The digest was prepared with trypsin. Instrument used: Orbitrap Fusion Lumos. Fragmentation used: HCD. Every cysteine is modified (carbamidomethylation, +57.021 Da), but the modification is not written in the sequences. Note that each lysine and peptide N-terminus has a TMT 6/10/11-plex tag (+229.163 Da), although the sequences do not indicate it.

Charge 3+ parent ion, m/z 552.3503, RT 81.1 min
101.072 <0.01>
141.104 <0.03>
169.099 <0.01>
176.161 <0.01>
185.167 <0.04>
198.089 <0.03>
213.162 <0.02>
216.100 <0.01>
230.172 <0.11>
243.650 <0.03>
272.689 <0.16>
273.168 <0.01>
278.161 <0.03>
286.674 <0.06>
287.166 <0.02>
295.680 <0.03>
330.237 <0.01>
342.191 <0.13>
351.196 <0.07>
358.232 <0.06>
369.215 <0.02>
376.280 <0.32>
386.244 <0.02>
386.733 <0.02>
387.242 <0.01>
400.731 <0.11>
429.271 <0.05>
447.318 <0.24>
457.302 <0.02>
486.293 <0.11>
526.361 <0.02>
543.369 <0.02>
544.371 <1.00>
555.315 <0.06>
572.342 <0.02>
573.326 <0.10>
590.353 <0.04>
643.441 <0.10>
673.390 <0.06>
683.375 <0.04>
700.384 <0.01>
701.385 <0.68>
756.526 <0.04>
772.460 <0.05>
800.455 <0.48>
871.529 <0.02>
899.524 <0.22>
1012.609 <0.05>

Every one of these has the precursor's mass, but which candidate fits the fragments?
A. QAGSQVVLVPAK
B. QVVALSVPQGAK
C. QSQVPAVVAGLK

Choose A, QAGSQVVLVPAK. How many b and y ions does each candidate match? 14 for A, 4 for B and 3 for C.

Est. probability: 99%
Assigned peaks: y1 376.280, y2 447.318, y3 544.371, y3^2 272.689, y4 643.441, y5 756.526, b1 358.232, b2 429.271, b3 486.293, b4 573.326, b5 701.385, b6 800.455, b7 899.524, b8 1012.609, y3-H2O 526.361, b4-H2O 555.315, b5-H2O 683.375, a1 330.237, a5 673.390, a6 772.460, a7 871.529, int. PA-CO 141.104, int. PA 169.099, int. VL-CO 185.167, int. SQ-H2O 198.089, int. VL 213.162, int. SQ 216.100, Q immonium 101.072, cleaved tag 230.172